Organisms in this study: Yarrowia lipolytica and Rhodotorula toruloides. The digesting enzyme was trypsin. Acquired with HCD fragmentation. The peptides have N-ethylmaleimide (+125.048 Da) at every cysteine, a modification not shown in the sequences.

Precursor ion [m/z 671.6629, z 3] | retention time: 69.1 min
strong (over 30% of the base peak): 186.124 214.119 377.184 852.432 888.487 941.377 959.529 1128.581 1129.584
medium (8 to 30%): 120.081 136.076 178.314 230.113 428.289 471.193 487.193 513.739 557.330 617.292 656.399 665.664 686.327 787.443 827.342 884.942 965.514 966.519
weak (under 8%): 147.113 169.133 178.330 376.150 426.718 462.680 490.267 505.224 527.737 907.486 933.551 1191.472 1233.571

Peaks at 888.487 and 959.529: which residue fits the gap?
The gap is 71.042, which matches alanine (A), residue mass 71.037.

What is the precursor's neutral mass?
Taking the proton mass 1.00728 off the m/z and then multiplying by 3 gives 2011.967 Da.

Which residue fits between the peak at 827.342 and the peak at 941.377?
The gap equals 114.035 and corresponds to asparagine (N), which has a residue mass of 114.043.

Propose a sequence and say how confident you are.
DAHYPDQNIATMVEPLAK, 0.99

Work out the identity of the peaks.
y1 = 147.113 | y4 = 428.289 | y5 = 557.330 | y6 = 656.399 | y7 = 787.443 | y8 = 888.487 | y9 = 959.529 | b4 = 487.193 | b7 = 827.342 | b8 = 941.377 | b8++ = 471.193 | b9++ = 527.737 | b8-NH3++ = 462.680 | parent-H2O+++ = 665.664 | int(YPD) = 376.150 | Imm-Y = 136.076
Probably co-isolated: NVYIPMGYLSGK/2 at m/z 671.35, with b2 = 214.119 | b3 = 377.184 | b4 = 490.267 | y8 = 852.432 | y9 = 965.514 | y10 = 1128.581